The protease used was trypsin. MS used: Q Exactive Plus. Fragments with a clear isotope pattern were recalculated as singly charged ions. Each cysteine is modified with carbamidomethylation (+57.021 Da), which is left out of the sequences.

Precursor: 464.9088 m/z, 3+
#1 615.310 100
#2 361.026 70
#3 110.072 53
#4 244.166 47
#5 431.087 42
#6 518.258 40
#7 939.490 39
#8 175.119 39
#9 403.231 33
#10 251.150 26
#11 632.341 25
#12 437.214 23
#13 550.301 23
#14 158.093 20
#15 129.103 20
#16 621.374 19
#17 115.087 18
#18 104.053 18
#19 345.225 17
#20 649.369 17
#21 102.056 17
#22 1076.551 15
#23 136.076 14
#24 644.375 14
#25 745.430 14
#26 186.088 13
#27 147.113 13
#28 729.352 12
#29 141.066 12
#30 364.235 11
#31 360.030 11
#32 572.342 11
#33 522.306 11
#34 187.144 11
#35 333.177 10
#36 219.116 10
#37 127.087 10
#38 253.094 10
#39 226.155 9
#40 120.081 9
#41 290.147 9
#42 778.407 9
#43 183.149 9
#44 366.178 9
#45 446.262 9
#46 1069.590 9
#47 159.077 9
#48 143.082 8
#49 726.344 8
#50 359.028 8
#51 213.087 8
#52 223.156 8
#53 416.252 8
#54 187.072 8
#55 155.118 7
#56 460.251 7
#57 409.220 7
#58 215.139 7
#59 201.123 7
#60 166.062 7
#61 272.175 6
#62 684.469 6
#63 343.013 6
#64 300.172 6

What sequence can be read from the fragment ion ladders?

The neutral mass of the precursor (m/z 464.9088, 3+) is 1391.705 Da.

Take water plus a proton (19.018) as the start and read the y series from the C-terminus:
y1 175.119: +156.101 = R
y2 290.147: +115.028 = D
y3 403.231: +113.084 = L/I
y4 518.258: +115.027 = D
y5 615.310: +97.052 = P
Final y -> MH+: 777.40 = an open gap

b series, reading in from the N-terminus, initial value a proton (1.007):
b(n) 187.072: +186.065 = a gap, perhaps W, or A + D, or E + G
b(n) 437.214: +250.142 = a gap, perhaps H + L/I
b(n) 550.301: +113.087 = L/I
b(n) 649.369: +99.068 = V
b(n) 778.407: +129.038 = E

These singly charged ions give only part of the sequence: [gap 186.065][gap 250.142]LVEPDLDR. Leu and Ile weigh the same, so both are written L.

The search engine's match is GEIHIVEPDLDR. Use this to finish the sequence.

GE accounts for the 186.065 gap (calc. 186.064).
IH accounts for the 250.142 gap (calc. 250.143).
Calculated mass 1391.704 Da; observed 1391.705 Da.

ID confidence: 99%
Peak identities: {"imm(E)": 102.056, "imm(H)": 110.072, "y1-NH3": 158.093, "a2": 159.077, "y1": 175.119, "b2": 187.072, "internal PD": 213.087, "internal IH-CO": 223.156, "internal IH": 251.150, "y2": 290.147, "internal IHI": 364.235, "y3": 403.231, "a4": 409.220, "b4": 437.214, "y4": 518.258, "a5": 522.306, "b5": 550.301, "y5": 615.310, "a6": 621.374, "b6": 649.369, "y6-H2O": 726.344, "b7": 778.407}